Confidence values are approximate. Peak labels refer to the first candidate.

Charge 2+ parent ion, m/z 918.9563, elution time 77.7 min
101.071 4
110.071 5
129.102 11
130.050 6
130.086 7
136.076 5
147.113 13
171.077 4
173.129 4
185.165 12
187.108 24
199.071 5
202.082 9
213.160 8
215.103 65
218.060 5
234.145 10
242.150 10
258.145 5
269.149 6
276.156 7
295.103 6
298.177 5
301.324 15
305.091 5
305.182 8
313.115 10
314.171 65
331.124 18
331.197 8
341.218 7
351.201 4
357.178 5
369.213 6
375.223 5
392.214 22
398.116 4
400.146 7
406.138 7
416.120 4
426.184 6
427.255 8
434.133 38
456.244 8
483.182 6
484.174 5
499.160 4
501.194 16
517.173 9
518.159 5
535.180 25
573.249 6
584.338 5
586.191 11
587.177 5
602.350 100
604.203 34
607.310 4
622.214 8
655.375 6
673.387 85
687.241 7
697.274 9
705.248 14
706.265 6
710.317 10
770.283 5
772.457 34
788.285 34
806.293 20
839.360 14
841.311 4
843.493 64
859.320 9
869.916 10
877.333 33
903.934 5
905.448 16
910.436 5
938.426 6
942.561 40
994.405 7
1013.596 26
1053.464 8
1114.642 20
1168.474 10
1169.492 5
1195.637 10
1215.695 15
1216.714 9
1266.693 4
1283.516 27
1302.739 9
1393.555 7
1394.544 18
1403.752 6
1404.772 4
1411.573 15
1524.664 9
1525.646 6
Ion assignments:
129.102	y1-H2O
130.050	b1
130.086	y1-NH3
147.113	y1
199.071	b2-H2O
202.082	int. SN
218.060	int. NC
234.145	y2
242.150	int. AVA
298.177	int. PLS
305.091	int. SNC
305.182	y3
313.115	b3-H2O
331.124	b3
341.218	int. AVAV
369.213	int. APLS
392.214	y4
406.138	a4
416.120	b4-H2O
434.133	b4
456.244	int. PLSAS
517.173	b5-H2O
518.159	b5-NH3
535.180	b5
584.338	y6-H2O
602.350	y6
604.203	b6-H2O
622.214	b6
655.375	y7-H2O
673.387	y7
705.248	b7-H2O
772.457	y8
806.293	b8-H2O
843.493	y9
877.333	b9-H2O
910.436	precursor-NH3 2+
942.561	y10
994.405	b10
1013.596	y11
1114.642	y12
1215.695	y13
ID: [Acetyl]-SSNCTSTTAVAVAPLSASK (99%)
Chemical formula: C75H129N21O30S | Calculated monoisotopic mass: 1835.8935 Da | Mass error: +2.5 ppm | Intensity explained: 55% | Bonds covered: 16 of 18 | From protein: Phosphatidylinositol 5-phosphate 4-kinase type-2 beta (Pip4k2b, Q80XI4) | Protein's organism: Mus musculus | Measured neutral mass: 1835.898 Da | Order taken from the database: S2-N3, P14-L15
Probably co-isolated: DVVIQDDDVECTMVEK (2+), giving b2 215.103, y2 276.156, b3 314.171, y3 375.223, b4 427.255, y5 607.310, y6 710.317, y7 839.360, y8 938.426, y9 1053.464, y11 1283.516, y12 1411.573

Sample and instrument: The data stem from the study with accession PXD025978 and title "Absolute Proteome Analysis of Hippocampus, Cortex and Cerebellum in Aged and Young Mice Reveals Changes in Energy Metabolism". Source organism: Mus musculus. Conditions of this sample: strain: C57BL/10J; extract: SDS lysate, MED FASP LysC and trypsin digest. Digested with trypsin. Instrument: Q Exactive HF, HCD.